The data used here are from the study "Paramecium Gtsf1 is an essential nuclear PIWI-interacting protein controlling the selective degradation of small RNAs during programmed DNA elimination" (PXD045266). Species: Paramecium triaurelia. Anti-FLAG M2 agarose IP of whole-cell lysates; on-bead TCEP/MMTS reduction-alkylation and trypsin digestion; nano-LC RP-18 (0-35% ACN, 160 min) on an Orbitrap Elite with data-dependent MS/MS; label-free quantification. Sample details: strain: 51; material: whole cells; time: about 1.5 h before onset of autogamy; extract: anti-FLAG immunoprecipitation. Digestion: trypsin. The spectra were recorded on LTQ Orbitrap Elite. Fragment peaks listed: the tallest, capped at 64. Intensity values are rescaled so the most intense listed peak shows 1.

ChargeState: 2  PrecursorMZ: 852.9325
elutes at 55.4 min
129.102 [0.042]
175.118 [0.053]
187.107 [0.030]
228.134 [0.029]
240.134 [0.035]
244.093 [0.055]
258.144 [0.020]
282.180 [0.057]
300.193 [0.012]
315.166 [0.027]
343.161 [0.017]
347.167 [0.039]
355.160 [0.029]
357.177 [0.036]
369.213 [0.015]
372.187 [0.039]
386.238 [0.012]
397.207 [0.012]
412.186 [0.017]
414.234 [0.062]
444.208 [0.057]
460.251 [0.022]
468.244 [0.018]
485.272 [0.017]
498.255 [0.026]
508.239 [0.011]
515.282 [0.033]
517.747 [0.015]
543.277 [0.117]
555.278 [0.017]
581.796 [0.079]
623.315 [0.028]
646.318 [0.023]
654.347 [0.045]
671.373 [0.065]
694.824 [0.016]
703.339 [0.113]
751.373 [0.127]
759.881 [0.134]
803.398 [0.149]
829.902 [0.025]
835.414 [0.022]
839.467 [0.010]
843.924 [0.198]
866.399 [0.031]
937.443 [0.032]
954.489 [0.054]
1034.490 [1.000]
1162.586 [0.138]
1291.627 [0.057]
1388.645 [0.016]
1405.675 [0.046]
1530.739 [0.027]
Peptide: VSLNEKPSDQFLGDR - high
Chemical formula: C73H117N21O26
Monoisotopic mass: 1703.8479 Da
Error: +1.5 ppm
Explained intensity: 90%
Backbone bonds with an ion: 10 of 14
Source protein: Uncharacterized protein (POCTA_138.1.T0090058, A0A8S1SCR8)
Residues: 3963-3977
Measured neutral mass: 1703.850 Da
Residues the ladder does not order: S8-F11, G13-D14
Ions assigned:
129.102 [0.042] = unknown
175.118 [0.053] = y1
187.107 [0.030] = b2
228.134 [0.029] = internal-LN
240.134 [0.035] = internal-EK-H2O
244.093 [0.055] = internal-NE
258.144 [0.020] = internal-EK
282.180 [0.057] = b3-H2O
300.193 [0.012] = b3
315.166 [0.027] = internal-SLN
343.161 [0.017] = unknown
347.167 [0.039] = y3
355.160 [0.029] = unknown
357.177 [0.036] = internal-LNE
369.213 [0.015] = unknown
372.187 [0.039] = internal-NEK
386.238 [0.012] = a4
397.207 [0.012] = b4-NH3
412.186 [0.017] = unknown
414.234 [0.062] = b4
444.208 [0.057] = internal-SLNE
460.251 [0.022] = y4
468.244 [0.018] = unknown
485.272 [0.017] = internal-LNEK
498.255 [0.026] = unknown
508.239 [0.011] = unknown
515.282 [0.033] = a5
517.747 [0.015] = y9²⁺
543.277 [0.117] = b5
555.278 [0.017] = unknown
581.796 [0.079] = y10²⁺
623.315 [0.028] = b11²⁺
646.318 [0.023] = y11²⁺
654.347 [0.045] = b6-NH3
671.373 [0.065] = b6
694.824 [0.016] = y12-NH3²⁺
703.339 [0.113] = y12²⁺
751.373 [0.127] = y13-NH3²⁺
759.881 [0.134] = y13²⁺
803.398 [0.149] = y14²⁺
829.902 [0.025] = unknown
835.414 [0.022] = unknown
839.467 [0.010] = unknown
843.924 [0.198] = precursor-H2O²⁺
866.399 [0.031] = unknown
937.443 [0.032] = y8
954.489 [0.054] = unknown
1034.490 [1.000] = y9
1162.586 [0.138] = y10
1291.627 [0.057] = y11
1388.645 [0.016] = y12-NH3
1405.675 [0.046] = y12
1530.739 [0.027] = b14